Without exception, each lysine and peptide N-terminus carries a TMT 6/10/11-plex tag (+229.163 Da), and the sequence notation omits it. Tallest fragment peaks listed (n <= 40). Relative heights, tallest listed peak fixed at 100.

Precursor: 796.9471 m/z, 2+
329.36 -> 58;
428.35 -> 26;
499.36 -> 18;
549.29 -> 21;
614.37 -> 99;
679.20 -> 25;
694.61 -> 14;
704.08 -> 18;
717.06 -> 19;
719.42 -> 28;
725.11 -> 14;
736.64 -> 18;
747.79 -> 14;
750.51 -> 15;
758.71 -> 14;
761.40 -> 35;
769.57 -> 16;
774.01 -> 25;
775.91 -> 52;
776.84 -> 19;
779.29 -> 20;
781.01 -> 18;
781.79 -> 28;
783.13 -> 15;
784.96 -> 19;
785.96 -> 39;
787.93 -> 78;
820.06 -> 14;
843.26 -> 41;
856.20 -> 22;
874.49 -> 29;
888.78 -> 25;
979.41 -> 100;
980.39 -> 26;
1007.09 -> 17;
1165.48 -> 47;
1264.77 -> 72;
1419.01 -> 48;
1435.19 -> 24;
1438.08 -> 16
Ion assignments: 329.36 -> b_1, 428.35 -> b_2, 499.36 -> b_3, 614.37 -> b_4, 719.42 -> y_7, 761.40 -> b_5, 787.93 -> precursor-18^2+, 874.49 -> b_6, 979.41 -> y_9, 980.39 -> y_9 isotope, 1165.48 -> y_11, 1264.77 -> y_12, 1419.01 -> b_12
Top hit: VVADFLSSVGVDR [high, 99%]
Chemical formula: C68[13C]4H118N17[15N]O22; Explained intensity: 53%; Backbone bonds with an ion: 7 of 12; Precursor neutral mass: 1591.880 Da

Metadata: enzyme=trypsin. Run on Orbitrap Fusion Lumos, fragmented with CID. The fragment scans are low resolution (about ±0.5 m/z).